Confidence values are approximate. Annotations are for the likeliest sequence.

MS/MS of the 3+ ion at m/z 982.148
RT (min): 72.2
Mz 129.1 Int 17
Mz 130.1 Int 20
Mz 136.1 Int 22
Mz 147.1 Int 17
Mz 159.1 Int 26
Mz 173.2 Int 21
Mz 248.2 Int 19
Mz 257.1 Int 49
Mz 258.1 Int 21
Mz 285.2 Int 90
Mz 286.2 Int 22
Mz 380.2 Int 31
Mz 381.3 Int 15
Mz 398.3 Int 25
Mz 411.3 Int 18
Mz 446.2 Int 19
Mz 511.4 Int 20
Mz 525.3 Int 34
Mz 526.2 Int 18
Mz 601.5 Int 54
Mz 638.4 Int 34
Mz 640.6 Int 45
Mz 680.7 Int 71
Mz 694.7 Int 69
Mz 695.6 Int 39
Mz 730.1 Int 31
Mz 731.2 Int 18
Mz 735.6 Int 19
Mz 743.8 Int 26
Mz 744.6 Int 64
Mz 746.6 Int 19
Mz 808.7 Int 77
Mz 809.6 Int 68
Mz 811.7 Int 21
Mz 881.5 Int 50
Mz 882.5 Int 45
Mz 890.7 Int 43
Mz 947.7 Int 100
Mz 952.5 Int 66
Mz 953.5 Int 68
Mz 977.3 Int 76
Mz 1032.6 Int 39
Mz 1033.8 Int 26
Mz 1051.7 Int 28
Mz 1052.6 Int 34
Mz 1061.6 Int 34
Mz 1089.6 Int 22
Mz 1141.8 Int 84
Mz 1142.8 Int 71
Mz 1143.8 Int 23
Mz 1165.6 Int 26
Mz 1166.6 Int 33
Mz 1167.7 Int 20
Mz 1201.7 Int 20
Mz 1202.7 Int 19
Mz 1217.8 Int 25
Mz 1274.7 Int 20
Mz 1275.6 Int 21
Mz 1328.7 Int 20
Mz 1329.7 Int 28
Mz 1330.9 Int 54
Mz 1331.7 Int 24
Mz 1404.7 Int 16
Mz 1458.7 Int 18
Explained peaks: 147.1 (y1 +K); 248.2 (y2 +T); 411.3 (y3 +Y); 525.3 (y4 +N); 638.4 (y5 +L); 881.5 (y7 +GW); 952.5 (y8 +A); 1051.7 (y9 +V); 1166.6 (y10 +N[+0.9840]); 1329.7 (y11 +Y); 1458.7 (y12 +E); 730.1 (y12^2+); 1217.8 (y21^2+); 1330.9 (y23^2+ +LL); 285.2 (b2 +HF); 398.3 (b3 +L); 511.4 (b4 +L); 601.5 (b11^2+); 694.7 (b12^2+ +W); 743.8 (b13^2+ +V); 808.7 (b14^2+ +E); 947.7 (b16^2+ +YN[+0.9840]); 1032.6 (b18^2+ +VA); 129.1 (y1-H2O); 130.1 (y1-NH3); 380.2 (b3-H2O); 257.1 (a2); 1201.7 (b21-H2O^2+ or b11); 136.1 (immonium Y); 159.1 (immonium W); 1167.7 (y10 iso1)
Assignment: HFLLGHSHGTNWVEYN[+0.9840]VAGWLNYTK
Estimated probability: 0.45
Lower-ranked matches: HFLLGHSHGTN[+0.9840]WVEYNVAGWLNYTK (prob. 0.40); something unlisted (prob. 0.15)
Localization is not certain.
Source protein: Unconventional myosin-XVIIIa (Myo18a, Q9JMH9) | Location: 922-946

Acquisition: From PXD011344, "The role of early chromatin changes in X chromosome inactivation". Source species: Mus musculus. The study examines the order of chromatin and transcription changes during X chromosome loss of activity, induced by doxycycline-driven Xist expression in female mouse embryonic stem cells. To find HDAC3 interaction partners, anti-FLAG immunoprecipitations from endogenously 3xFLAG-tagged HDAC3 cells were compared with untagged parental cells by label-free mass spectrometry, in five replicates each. Nuclear extracts, anti-FLAG M2 magnetic bead IP, on-bead trypsin/LysC digestion, C18 StageTip desalting; nano-LC on 50 cm C18 column, 100 min gradient, Orbitrap Fusion with HCD fragmentation and ion trap MS2; label-free quantification. Sample conditions: strain: TX1072 female embryonic stem cell line or derived clone; material: embryonic stem cell nuclear extract; extract: anti-FLAG immunoprecipitation, on-bead digest. Protein cleavage by trypsin. Acquisition details: instrument Orbitrap Fusion, fragmentation HCD. Expect fragment mass errors of up to 0.5 m/z.